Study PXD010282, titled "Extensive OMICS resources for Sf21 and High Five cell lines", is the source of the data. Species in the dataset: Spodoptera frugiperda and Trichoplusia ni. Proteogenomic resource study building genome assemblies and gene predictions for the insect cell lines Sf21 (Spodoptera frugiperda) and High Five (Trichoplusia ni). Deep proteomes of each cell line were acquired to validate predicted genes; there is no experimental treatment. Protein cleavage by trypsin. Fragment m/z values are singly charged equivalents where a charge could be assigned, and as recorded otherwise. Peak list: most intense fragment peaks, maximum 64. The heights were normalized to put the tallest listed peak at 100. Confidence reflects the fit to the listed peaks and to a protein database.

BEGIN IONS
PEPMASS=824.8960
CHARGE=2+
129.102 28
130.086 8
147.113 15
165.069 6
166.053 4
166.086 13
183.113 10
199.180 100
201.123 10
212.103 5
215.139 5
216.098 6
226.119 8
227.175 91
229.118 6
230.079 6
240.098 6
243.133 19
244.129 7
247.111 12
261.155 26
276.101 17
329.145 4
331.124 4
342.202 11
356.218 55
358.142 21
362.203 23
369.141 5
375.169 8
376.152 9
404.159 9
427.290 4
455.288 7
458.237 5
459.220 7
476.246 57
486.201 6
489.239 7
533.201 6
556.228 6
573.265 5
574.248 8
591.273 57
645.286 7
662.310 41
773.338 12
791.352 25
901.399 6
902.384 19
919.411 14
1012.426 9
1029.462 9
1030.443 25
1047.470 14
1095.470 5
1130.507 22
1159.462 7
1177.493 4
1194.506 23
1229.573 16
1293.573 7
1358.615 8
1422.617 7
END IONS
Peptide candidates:
1. ILEVM[+15.9949]QQEAN[+0.9840]NTNK (0.95)
Molecular formula: C67H113N19O27S
Explained intensity: 90%
Measured neutral mass: 1647.777 Da
Order taken from the database: none
Explained peaks: {"147.113": "y1 +K", "261.155": "y2 +N", "362.203": "y3 +T", "476.246": "y4 +N", "591.273": "y5 +N[+0.9840]", "662.310": "y6 +A", "791.352": "y7 +E", "919.411": "y8 +Q", "1047.470": "y9 +Q", "1194.506": "y10 +M[+15.9949]", "1293.573": "y11 +V", "1422.617": "y12 +E", "227.175": "b2 +IL", "356.218": "b3 +E", "455.288": "b4 +V", "129.102": "y1-18", "130.086": "y1-17", "244.129": "y2-17", "458.237": "y4-18", "459.220": "y4-17", "573.265": "y5-18", "574.248": "y5-17", "645.286": "y6-17", "773.338": "y7-18", "901.399": "y8-18", "902.384": "y8-17", "1029.462": "y9-18", "1030.443": "y9-17", "1130.507": "y10-64", "1229.573": "y11-64", "1358.615": "y12-64", "199.180": "a2", "427.290": "a4", "201.123": "EV-28 internal", "215.139": "LE-28 internal", "216.098": "NT internal", "229.118": "EV internal", "243.133": "LE internal", "247.111": "VM[+15.9949] internal", "276.101": "M[+15.9949]Q internal", "329.145": "QEA internal", "331.124": "N[+0.9840]NT internal", "342.202": "LEV internal", "358.142": "EVM[+15.9949]-18 internal", "375.169": "VM[+15.9949]Q internal", "376.152": "EVM[+15.9949] internal", "404.159": "M[+15.9949]QQ internal", "489.239": "LEVM[+15.9949] internal", "533.201": "M[+15.9949]QQE internal"}